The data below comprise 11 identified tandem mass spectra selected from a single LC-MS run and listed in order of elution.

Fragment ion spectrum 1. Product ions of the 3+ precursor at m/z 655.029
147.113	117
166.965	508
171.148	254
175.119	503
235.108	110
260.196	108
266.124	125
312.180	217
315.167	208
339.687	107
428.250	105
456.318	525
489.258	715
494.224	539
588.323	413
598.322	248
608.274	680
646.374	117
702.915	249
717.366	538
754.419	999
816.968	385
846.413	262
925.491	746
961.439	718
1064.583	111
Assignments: 147.113: y1 +K | 260.196: y2 +L | 456.318: y4 +PV | 1064.583: y9 | 646.374: y11²⁺ +VK | 702.915: y12²⁺ +L | 816.968: y14²⁺ +DL | 598.322: y15³⁺ +C(cam) | 925.491: y16²⁺ +G | 588.323: y10-NH3²⁺
Potential peptides:
1. LGC(cam)DLLVKDVQHEPVLK (99%)
Elemental formula: C87H147N23O26S
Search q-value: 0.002

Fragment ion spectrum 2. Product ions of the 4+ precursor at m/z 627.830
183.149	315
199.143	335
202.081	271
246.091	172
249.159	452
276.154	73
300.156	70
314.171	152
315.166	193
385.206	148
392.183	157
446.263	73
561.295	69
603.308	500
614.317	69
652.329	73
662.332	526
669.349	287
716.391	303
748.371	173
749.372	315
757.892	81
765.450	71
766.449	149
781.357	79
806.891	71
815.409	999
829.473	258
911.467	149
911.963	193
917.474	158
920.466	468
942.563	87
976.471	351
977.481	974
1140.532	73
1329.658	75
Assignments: 276.154: y2 +EK | 446.263: y4 +AV | 561.295: y5 +D | 662.332: y6 +T | 1329.658: y13 | 757.892: y15²⁺ +GK | 815.409: y16²⁺ +D | 920.466: y18²⁺ +PI | 977.481: y19²⁺ +N | 199.143: b2 +VV | 314.171: b3 +D | 385.206: b4 +A | 669.349: b7 +LGN | 806.891: y16-NH3²⁺ | 911.467: y18-H2O²⁺ | 911.963: y18-NH3²⁺ | 652.329: b7-NH3 | 749.372: b8-NH3 | 300.156: int(DAL)
Potential peptides:
1. VVDALGNPIDGKGPLGNTQTDAVEK (99%)
Elemental formula: C107H178N30O39
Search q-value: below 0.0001

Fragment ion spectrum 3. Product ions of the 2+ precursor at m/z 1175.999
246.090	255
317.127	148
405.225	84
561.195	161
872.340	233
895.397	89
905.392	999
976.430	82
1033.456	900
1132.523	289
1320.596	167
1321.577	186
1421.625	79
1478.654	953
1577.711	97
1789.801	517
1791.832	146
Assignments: 405.225: y3 +VMR | 905.392: y8 | 976.430: y9 +A | 1033.456: y10 +G | 1132.523: y11 +V | 1320.596: y13 +GM | 1421.625: y14 +T | 1478.654: y15 +G | 1577.711: y16 +V | 1789.801: y18 +PD | 895.397: y18²⁺ | 246.090: b2 +MN | 317.127: b3 +A | 561.195: b5 +ED | 872.340: b8 +PDV
Potential peptides:
1. MNAEDPDVGTGMVGAPAC(cam)GDVMR at M+1 (90%)
Elemental formula: C93H152N28O35S4

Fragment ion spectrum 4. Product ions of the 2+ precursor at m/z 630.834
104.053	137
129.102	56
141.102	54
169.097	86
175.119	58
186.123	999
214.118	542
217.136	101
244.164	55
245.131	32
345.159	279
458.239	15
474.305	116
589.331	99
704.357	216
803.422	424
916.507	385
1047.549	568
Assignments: 175.119: y1 +R | 474.305: y4 +SIV | 589.331: y5 +D | 704.357: y6 +D | 803.422: y7 +V | 916.507: y8 +L | 1047.549: y9 +M | 214.118: b2 +NV | 345.159: b3 +M | 458.239: b4 +L | 186.123: a2 | 217.136: int(ML-CO) | 245.131: int(ML) | 104.053: Imm-M
Potential peptides:
1. NVMLVDDSIVR (99%)
Elemental formula: C53H93N15O18S
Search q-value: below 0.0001

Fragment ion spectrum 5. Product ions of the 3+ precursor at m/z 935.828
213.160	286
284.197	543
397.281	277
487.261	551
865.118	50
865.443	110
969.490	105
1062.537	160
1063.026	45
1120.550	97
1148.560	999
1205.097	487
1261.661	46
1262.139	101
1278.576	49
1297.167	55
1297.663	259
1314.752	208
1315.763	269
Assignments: 487.261: y5 | 969.490: y19²⁺ | 1062.537: y21²⁺ +SV | 1148.560: y23²⁺ +GD | 1205.097: y24²⁺ +L | 1261.661: y25²⁺ +L | 1297.167: y26²⁺ +A | 213.160: b2 +VL | 284.197: b3 +A | 397.281: b4 +L
Potential peptides:
1. VLALLGDSVTTDHISPAGNIKTDSPAGR (90%)
Elemental formula: C120H201N35O42
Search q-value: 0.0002

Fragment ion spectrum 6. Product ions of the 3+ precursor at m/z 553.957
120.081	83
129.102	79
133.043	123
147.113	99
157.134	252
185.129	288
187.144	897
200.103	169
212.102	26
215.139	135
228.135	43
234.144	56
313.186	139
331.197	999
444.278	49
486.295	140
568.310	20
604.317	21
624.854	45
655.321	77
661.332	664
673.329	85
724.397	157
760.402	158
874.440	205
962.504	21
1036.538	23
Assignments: 147.113: y1 +K | 234.144: y2 +S | 331.197: y3 +P | 444.278: y4 +I | 604.317: y5 +C(cam) | 661.332: y6 +G | 760.402: y7 +V | 874.440: y8 +N | 185.129: b2 +LA | 673.329: b7 | 129.102: y1-H2O | 313.186: y3-H2O | 655.321: b7-H2O | 157.134: a2 | 228.135: int(LN) | 133.043: Imm-C(cam)
Potential peptides:
1. LALGGTC(cam)LNVGC(cam)IPSK (99%)
Elemental formula: C70H122N20O22S2
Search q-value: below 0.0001

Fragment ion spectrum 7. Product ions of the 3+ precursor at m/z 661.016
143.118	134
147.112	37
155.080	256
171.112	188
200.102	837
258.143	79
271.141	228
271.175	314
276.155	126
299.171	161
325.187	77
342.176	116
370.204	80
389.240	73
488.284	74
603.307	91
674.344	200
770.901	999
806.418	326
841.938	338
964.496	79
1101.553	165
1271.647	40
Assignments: 147.112: y1 +K | 276.155: y2 +E | 389.240: y3 +L | 964.496: y8 | 1101.553: y9 +H | 1271.647: y11 +GL | 770.901: y14²⁺ +PTA | 806.418: y15²⁺ +A | 841.938: y16²⁺ +A | 200.102: b3 +AGA | 299.171: b4 +V | 370.204: b5 +A | 258.143: y2-H2O | 271.175: a4 | 143.118: int(AV-CO) | 171.112: int(AV)
Potential peptides:
1. AGAVAAPTAGLHFDEALLEK (99%)
Elemental formula: C89H141N23O28
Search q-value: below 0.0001

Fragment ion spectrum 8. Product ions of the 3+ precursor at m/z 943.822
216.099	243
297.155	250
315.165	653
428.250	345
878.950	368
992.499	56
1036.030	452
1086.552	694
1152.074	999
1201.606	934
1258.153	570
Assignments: 878.950: y16²⁺ | 1036.030: y19²⁺ +SNL | 1086.552: y20²⁺ +T | 1152.074: y21²⁺ +M | 1201.606: y22²⁺ +V | 1258.153: y23²⁺ +I | 216.099: b2 +NT | 315.165: b3 +V | 428.250: b4 +I | 297.155: b3-H2O
Potential peptides:
1. NTVIVMTSNLGSAQIQELVGDREAQR (90%)
Elemental formula: C117H201N37O42S
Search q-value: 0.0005

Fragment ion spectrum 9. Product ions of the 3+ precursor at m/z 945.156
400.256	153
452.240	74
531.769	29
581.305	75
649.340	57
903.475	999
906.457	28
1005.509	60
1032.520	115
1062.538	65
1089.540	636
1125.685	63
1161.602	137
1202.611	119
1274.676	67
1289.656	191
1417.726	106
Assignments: 903.475: y8 | 452.240: y8²⁺ | 1032.520: y9 +E | 1089.540: y10 +G | 1202.611: y11 +I | 1289.656: y12 +S | 1417.726: y13 +Q | 649.340: b6 | 906.457: b9 +GEA | 1005.509: b10 +V | 1062.538: b11 +G | 531.769: b11²⁺ | 1161.602: b12 +V | 581.305: b12²⁺ | 1274.676: b13 +I
Potential peptides:
1. GHQVNIGEAVGVIAAQSIGEPGTQLTMR (90%)
Elemental formula: C120H201N37O40S
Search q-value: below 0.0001

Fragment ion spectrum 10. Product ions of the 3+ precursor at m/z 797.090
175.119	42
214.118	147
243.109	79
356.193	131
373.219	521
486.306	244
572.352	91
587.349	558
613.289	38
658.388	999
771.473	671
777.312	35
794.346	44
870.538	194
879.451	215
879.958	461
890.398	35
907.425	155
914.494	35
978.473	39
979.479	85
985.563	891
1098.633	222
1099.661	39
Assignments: 175.119: y1 +R | 373.219: y3 +PT | 486.306: y4 +L | 587.349: y5 +T | 658.388: y6 +A | 771.473: y7 +L | 870.538: y8 +V | 985.563: y9 +D | 214.118: b3 +AAA | 794.346: b8 | 907.425: b9 +I | 978.473: b10 +A | 356.193: y3-NH3 | 777.312: b8-NH3 | 890.398: b9-NH3 | 243.109: int(NQ)
Potential peptides:
1. AAAFDGNFIAANQIDVLATLPTR (99%)
Elemental formula: C107H169N29O33
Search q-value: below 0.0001

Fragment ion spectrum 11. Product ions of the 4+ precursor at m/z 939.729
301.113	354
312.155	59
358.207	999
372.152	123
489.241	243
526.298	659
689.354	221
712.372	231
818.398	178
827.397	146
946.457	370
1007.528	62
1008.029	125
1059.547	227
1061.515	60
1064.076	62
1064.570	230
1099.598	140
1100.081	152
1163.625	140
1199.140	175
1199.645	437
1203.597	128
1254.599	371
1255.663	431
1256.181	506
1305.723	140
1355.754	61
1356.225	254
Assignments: 1061.515: y9 | 1203.597: y11 +AA | 1007.528: y19²⁺ | 1064.076: y20²⁺ +I | 1099.598: y21²⁺ +A | 1163.625: y22²⁺ +Q | 1199.140: y23²⁺ +A | 1255.663: y24²⁺ +L | 1355.754: y26²⁺ +TV | 301.113: b3 +AND | 372.152: b4 +A | 1008.029: y19²⁺ iso1 | 1199.645: y23²⁺ iso1
Potential peptides:
1. ANDAAGDGTTTATVLAQAIVNEGLKAVAAGMNPMDLKR (90%)
Elemental formula: C157H267N47O55S2
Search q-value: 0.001

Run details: The biological material was derived from Pseudomonas putida KT2440. Peptides were generated by digestion with trypsin. Instrument used: LTQ Orbitrap XL.